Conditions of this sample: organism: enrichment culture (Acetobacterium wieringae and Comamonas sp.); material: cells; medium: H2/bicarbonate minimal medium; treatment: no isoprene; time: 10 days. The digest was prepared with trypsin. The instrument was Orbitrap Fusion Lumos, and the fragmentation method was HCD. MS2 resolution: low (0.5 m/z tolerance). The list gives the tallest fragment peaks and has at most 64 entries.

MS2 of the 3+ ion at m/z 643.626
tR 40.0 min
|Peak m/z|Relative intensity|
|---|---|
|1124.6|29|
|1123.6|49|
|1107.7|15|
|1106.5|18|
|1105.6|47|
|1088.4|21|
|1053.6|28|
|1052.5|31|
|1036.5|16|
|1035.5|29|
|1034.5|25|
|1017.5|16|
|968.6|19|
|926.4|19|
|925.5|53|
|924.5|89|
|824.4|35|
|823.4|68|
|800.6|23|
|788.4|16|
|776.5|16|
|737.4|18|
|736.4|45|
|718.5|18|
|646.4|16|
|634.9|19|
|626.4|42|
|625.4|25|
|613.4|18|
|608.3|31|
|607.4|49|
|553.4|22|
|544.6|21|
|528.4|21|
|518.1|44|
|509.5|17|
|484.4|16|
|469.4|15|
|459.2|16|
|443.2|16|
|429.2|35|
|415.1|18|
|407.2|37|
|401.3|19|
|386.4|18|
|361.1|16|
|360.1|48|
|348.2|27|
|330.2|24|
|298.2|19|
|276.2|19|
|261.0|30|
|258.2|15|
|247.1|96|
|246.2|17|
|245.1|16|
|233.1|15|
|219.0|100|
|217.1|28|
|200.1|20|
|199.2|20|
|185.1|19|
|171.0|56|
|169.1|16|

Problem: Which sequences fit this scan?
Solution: DMIMESVAQTSESLMEK (confidence 99%)

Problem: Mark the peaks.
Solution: 276.2 (y2), 407.2 (y3), 607.4 (y5), 736.4 (y6), 823.4 (y7), 924.5 (y8), 1052.5 (y9), 1123.6 (y10), 247.1 (b2), 360.1 (b3), 258.2 (y2-H2O), 1034.5 (y9-H2O), 1035.5 (y9-NH3), 646.4 (y12-H2O 2+), 776.5 (y14-H2O 2+), 788.4 (b7-H2O), 219.0 (a2), 361.1 (b3 iso1), 737.4 (y6 iso1), 824.4 (y7 iso1), 925.5 (y8 iso1), 1036.5 (y9-NH3 iso1), 1124.6 (y10 iso1)